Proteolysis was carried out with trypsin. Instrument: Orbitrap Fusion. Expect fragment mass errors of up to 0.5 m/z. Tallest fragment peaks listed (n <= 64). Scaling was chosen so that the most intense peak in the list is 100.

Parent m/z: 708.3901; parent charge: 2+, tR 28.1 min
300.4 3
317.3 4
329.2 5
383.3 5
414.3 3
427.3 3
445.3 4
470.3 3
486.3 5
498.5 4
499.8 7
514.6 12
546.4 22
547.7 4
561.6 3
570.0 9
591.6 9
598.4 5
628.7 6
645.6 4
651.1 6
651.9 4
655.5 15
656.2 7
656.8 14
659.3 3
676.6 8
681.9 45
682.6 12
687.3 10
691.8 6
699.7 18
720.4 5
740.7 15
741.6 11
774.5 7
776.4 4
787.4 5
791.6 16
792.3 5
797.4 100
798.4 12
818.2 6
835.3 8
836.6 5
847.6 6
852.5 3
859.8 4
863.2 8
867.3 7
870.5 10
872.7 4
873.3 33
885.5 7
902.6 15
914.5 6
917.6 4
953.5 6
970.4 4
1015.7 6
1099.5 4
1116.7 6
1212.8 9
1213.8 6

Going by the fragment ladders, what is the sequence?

A precursor at m/z 708.3901 with charge 2+ means a neutral mass of 1414.766 Da.

y series, read from the C-terminus, beginning at water plus a proton (19.018):
y 317.3: +298.3 = a gap that this step does not resolve
y 445.3: +128.0 = K/Q
y 546.4: +101.1 = T
y 645.6: +99.2 = V
y 774.5: +128.9 = E
y 902.6: +128.1 = K/Q
y 1015.7: +113.1 = L/I
y 1116.7: +101.0 = T
Delta (MH+ - last y): 299.1 = maybe L/I + W; order not shown

The b ladder begins at 1.007 (a proton) and is read from the N-terminus:
b 870.5: +869.5 = a gap that this step does not resolve
b 1212.8: +342.3 = maybe R + W; order not shown
What remains between the final b ion and the whole peptide (MH+, less water)? 185.0 = maybe A + N, or G + K/Q; order not shown

Joining the ladders at b 1212.8 and y 317.3: 113.3 = L/I

Together the steps give <299.1>TL(K/Q)EVT(K/Q)L<185.0>, with each open stretch written as its mass. L stands for leucine or isoleucine, which have the same mass.

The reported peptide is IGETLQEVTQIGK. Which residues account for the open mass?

The gap of 299.1 is IGE, calculated 299.148.
The gap of 185.0 is GK, calculated 185.116.
Its calculated mass is 1414.767 Da, and the precursor gives 1414.766.

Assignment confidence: near certain
Fragment ions:
y3+ 317.3
b4-H2O+ 383.3
y4-H2O+ 427.3
y4+ 445.3
a5+ 486.3
y5+ 546.4
y6+ 645.6
precursor-H2O++ 699.7
y7+ 774.5
b8-H2O+ 852.5
b8+ 870.5
y8-NH3+ 885.5
y8+ 902.6
b9-H2O+ 953.5
y9+ 1015.7
y10+ 1116.7
b11+ 1212.8
b11+ M+1 1213.8